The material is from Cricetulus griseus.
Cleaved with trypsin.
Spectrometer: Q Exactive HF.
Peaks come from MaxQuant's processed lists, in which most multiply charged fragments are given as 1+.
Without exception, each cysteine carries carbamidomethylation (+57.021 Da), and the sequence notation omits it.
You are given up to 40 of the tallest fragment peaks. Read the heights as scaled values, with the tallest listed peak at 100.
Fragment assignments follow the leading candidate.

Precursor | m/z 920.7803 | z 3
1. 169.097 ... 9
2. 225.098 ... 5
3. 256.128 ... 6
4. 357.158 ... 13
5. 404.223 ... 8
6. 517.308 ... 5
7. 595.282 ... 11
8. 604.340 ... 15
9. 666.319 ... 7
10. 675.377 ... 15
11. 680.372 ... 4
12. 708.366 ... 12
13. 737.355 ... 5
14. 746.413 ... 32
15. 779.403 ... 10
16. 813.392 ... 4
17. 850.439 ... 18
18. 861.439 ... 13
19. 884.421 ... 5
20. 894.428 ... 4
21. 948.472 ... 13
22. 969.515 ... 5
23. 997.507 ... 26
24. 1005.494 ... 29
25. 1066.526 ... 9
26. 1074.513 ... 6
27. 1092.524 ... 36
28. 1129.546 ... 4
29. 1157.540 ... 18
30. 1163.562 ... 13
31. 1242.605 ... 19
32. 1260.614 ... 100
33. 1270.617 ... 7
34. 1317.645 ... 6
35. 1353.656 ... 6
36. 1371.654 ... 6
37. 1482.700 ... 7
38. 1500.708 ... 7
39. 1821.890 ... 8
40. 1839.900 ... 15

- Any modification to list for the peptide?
  No, none.

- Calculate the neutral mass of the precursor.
  2759.319 Da. Working: subtract the proton mass 1.00728 from the m/z, then multiply by 3.

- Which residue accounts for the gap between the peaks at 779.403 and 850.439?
  Here the gap is 71.036, a match for alanine (A) with its residue mass of 71.037.

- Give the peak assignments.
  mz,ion
169.097,PA internal
256.128,PAS internal
404.223,y_3
517.308,y_4
595.282,b_6
604.340,y_5
675.377,y_6
680.372,a_7
708.366,b_7
746.413,y_7
779.403,b_8
850.439,b_9
861.439,y_8
948.472,y_9
969.515,a_10
997.507,b_10
1005.494,y_10
1074.513,y_11-H2O
1092.524,y_11
1129.546,a_11
1157.540,b_11
1163.562,y_12
1242.605,y_13-H2O
1260.614,y_13
1270.617,b_12
1353.656,b_13-H2O
1482.700,b_14-H2O
1500.708,b_14

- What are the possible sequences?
  LASGEHIAAFCLTEPASGSDAASIQTR
Estimated confidence: 0.99

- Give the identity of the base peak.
  At m/z 1260.614 the ion is y_13, which denotes the last 13 residues (PASGSDAASIQTR), charge 1+.